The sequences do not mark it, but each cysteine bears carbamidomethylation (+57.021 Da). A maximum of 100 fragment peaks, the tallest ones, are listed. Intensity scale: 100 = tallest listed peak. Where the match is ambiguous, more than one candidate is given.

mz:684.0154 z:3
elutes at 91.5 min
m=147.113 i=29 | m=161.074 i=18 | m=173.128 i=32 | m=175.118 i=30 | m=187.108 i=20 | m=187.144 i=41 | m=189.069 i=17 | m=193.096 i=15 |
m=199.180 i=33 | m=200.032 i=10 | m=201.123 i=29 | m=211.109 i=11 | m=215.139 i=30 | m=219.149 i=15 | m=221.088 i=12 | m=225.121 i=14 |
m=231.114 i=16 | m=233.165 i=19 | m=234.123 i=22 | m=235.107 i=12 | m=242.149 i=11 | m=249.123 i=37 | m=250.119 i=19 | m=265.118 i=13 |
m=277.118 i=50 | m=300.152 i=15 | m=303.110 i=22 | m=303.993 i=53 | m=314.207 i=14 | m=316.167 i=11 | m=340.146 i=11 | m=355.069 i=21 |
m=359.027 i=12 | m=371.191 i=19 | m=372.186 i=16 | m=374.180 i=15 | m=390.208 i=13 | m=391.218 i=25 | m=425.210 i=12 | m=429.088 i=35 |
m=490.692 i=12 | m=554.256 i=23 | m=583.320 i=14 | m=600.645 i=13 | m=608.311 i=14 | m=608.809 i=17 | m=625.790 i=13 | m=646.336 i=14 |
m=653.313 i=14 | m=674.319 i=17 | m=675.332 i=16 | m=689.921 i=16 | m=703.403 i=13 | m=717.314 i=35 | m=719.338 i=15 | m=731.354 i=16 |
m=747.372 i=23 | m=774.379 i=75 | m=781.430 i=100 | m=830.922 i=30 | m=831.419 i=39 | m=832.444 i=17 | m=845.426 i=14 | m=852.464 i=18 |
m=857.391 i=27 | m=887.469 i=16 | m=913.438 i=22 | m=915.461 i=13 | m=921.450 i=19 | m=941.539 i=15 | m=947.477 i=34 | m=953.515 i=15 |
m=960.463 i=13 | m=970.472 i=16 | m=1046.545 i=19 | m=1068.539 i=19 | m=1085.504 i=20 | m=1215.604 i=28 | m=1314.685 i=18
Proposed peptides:
* EFLLSLDDAVDETEAVKR - fairly confident, 90%
Chemical formula: C89H144N22O33
Calculated mass: 2049.0266 Da
Explained intensity: 24%
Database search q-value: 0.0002
Protein match: Serrate RNA effector molecule homolog (SRRT, A4IFB1)
Location: 154-171
Precursor neutral mass: 2049.024 Da
Order not shown by the fragments: E1-F2, S5-L6, D7-A9, E12-K17
Annotation:
175.118 y1+
832.444 y7+
947.477 y8+
1046.545 y9+
674.319 y12++
774.379 y14++
830.922 y15++
887.469 y16++
277.118 b2+
703.403 b6+
372.186 b3-H2O+
249.123 a2+
300.152 int(EAV)
314.207 int(LLS)
831.419 y15++ isotope

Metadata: This sample is of Bos taurus origin. Proteolysis: trypsin. Recorded with HCD fragmentation (instrument: Q Exactive).